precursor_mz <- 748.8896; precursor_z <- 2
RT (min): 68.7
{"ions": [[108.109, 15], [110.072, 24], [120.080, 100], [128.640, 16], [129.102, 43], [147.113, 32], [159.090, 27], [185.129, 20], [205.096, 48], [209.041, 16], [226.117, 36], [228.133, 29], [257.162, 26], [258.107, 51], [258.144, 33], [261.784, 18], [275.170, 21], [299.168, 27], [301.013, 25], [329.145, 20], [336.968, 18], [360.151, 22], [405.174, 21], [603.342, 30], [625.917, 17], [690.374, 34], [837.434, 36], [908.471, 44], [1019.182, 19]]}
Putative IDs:
- FGEAALAFSAGSIQK [confident, 99%]
Modifications: none; Molecular formula: C68H105N17O21; Theoretical neutral mass: 1495.7671 Da; Explained intensity: 61%; Bond coverage: 8 of 14; Protein's organism: Nitrospira moscoviensis; Residues whose order the peaks leave open: F1-G2, E3-A4, A5-L6, A10-I13
Peak labels: 120.080 imm. F, 258.107 int GEA, 205.096 b2, 908.471 y9, 129.102 y1-H2O, 837.434 y8, 690.374 y7, 258.144 y2-NH3, 147.113 y1, 603.342 y6, 405.174 b4, 275.170 y2, 185.129 int AL, 329.145 int GEAA

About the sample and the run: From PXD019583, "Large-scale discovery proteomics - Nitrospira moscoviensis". organism=Nitrospira moscoviensis. The sample: run type: fraction series; strain: M-1; genome: NZ_CP011801.1; material: cells; medium: NOB mineral salts medium with nitrite; setting: membrane bioreactor, steady state; extract: soluble protein fraction, high pH reversed-phase fractionated; fraction: high pH fraction 7. Digestion of the proteins employed trypsin. Spectrometer: Q Exactive.